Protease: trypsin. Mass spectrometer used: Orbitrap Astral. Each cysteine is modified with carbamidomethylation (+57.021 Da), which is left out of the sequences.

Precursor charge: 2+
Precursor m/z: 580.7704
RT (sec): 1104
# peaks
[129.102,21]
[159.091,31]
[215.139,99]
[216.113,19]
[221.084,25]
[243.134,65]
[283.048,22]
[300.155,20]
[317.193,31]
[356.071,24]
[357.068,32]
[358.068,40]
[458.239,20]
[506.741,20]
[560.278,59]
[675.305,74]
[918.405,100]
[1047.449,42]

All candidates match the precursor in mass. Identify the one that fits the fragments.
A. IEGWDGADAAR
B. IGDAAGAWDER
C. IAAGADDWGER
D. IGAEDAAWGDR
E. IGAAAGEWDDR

It is A, IEGWDGADAAR.

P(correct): 0.99
Interpreted peaks: 159.091 W immonium | 215.139 a2 | 243.134 b2 | 300.155 b3 | 317.193 y3 | 560.278 y6 | 675.305 y7 | 918.405 y9 | 1047.449 y10